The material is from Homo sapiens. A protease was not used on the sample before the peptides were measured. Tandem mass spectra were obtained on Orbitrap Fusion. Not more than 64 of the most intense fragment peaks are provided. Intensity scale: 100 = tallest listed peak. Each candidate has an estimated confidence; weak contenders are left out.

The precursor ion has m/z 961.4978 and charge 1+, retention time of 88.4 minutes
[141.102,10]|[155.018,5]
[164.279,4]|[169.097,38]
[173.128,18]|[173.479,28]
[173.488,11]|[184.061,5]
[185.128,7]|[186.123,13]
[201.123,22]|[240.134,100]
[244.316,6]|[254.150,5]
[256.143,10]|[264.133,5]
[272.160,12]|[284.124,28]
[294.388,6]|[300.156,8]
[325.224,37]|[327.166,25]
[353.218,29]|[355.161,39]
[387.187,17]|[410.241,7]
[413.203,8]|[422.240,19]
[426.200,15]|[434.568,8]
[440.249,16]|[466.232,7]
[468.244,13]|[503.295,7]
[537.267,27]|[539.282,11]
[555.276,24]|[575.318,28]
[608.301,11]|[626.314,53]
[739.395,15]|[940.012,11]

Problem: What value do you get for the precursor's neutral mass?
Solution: 960.491 Da, the result of (m/z minus 1.00728) times 1.

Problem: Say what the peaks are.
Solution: 173.128 [a2+]; 201.123 [b2+]; 240.134 [internal PAA]; 272.160 [b3+]; 284.124 [internal ADP]; 300.156 [internal LAD]; 353.218 [internal PAAL]; 355.161 [internal ADPA]; 387.187 [b4+]; 410.241 [internal PAALG]; 466.232 [b5-H2O+]; 537.267 [b6-H2O+]; 555.276 [b6+]; 575.318 [y6+]; 608.301 [b7-H2O+]; 626.314 [b7+]; 739.395 [b8+]

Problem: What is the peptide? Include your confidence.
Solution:
1. SLADPAALGF - confident, 99%

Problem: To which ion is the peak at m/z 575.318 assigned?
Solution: The peak at m/z 575.318 is the ion y6+, which here means the last 6 residues (PAALGF), charge 1+.

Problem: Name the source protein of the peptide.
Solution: Tyrosine-protein phosphatase non-receptor type 13 (PTPN13, Q12923), residues 40 to 49.

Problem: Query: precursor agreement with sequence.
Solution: Calculated m/z: 961.4989; error: -1.2 ppm.